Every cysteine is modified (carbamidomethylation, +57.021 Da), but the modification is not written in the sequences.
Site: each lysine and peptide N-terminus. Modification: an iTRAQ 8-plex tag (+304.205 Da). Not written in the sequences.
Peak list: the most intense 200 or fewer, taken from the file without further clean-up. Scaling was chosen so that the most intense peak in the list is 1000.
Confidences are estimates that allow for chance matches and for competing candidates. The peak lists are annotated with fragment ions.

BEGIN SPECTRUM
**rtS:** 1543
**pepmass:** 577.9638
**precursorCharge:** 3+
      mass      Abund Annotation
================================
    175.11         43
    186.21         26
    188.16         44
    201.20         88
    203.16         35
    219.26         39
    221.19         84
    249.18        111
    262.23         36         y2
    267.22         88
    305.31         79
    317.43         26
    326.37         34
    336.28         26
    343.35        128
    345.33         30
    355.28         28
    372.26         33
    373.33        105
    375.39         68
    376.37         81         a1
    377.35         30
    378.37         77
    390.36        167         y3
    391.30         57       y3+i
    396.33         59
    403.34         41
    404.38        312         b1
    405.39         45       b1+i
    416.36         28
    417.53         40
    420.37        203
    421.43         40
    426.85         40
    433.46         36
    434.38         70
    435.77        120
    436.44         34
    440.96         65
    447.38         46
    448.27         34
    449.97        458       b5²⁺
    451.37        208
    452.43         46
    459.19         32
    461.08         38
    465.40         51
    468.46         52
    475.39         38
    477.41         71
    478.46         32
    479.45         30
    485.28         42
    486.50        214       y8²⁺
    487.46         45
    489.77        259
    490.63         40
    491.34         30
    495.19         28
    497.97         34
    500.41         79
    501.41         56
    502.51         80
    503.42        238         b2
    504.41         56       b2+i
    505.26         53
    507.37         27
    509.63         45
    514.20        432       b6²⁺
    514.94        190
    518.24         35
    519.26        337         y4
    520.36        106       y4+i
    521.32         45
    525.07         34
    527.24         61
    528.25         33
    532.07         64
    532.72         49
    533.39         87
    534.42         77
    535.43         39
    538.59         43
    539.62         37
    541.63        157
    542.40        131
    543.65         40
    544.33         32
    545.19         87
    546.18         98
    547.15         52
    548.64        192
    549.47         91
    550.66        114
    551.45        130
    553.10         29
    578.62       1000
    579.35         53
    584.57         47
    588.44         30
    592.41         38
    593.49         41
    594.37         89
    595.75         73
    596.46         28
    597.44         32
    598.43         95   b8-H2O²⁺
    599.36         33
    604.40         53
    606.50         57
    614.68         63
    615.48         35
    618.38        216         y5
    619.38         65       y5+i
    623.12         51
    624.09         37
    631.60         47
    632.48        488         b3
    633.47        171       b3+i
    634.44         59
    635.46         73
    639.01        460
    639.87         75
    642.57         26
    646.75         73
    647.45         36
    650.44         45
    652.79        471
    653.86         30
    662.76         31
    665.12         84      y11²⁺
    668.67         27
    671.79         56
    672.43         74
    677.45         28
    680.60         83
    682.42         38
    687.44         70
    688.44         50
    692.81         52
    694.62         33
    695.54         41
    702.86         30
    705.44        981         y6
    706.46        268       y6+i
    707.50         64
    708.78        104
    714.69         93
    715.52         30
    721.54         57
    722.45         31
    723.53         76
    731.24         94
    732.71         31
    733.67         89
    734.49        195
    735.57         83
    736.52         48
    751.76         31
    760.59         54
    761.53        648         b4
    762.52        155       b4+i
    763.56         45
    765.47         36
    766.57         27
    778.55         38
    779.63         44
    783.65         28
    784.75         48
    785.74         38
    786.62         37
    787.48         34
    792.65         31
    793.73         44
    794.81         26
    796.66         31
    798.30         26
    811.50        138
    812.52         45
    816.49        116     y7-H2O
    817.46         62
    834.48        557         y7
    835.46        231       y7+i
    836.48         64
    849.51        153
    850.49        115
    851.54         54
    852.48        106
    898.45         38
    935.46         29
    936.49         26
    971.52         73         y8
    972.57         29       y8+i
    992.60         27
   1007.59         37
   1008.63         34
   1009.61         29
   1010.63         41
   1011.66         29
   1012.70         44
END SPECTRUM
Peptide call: VVEEHESVEQSR (0.99)
Molecular formula: C65[13C]7H118N21[15N]O27 | Mass error: -2.7 ppm | Matched intensity: 36% | Precursor neutral mass: 1730.870 Da | Stretches of unproven order: S11-R12

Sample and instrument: Species: Rattus rattus. Conditions of this sample: material: INS-1E insulinoma cells; strain: INS-1E. Digestion protease: trypsin. Instrument = LTQ Orbitrap Velos; fragmentation = CID. MS2 resolution: low (0.5 m/z tolerance).